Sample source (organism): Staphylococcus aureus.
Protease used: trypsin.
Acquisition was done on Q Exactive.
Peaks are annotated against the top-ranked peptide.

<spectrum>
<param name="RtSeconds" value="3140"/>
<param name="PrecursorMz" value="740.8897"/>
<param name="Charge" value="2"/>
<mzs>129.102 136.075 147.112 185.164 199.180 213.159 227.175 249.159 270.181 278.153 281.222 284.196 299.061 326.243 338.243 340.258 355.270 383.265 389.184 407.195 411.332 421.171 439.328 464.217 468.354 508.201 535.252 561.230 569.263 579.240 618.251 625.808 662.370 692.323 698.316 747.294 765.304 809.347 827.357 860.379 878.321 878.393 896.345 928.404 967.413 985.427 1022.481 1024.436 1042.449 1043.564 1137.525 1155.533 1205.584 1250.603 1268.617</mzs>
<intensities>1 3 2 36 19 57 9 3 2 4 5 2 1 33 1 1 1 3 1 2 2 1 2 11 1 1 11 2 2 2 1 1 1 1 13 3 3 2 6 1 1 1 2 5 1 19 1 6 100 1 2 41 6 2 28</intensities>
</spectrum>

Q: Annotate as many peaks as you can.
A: y1 (147.112), y2 (278.153), y3 (407.195), y4 (464.217), y5 (535.252), y6 (698.316), y7 (827.357), y8 (928.404), y9 (985.427), y10 (1042.449), y11 (1155.533), y12 (1268.617), b2 (213.159), b3 (326.243), b4 (439.328), y1-18 (129.102), y3-18 (389.184), y7-18 (809.347), y9-18 (967.413), y10-18 (1024.436), y11-18 (1137.525), y11-18^2 (569.263), y12-18 (1250.603), y12-18^2 (625.808), a2 (185.164), a4 (411.332), internal IL-28 (199.180), internal IL (227.175), internal LIG (284.196), internal ILI (340.258), internal EYAG (421.171), Imm-Y (136.075)

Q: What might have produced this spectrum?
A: VILIGGTEYAGEMK
Reliability: near certain

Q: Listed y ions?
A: y1, y2, y3, y4, y5, y6, y7, y8, y9, y10, y11 and y12.

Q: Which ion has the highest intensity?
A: The annotation at m/z 1042.449 is y10, which stands for the last 10 residues (GGTEYAGEMK), charge 1+.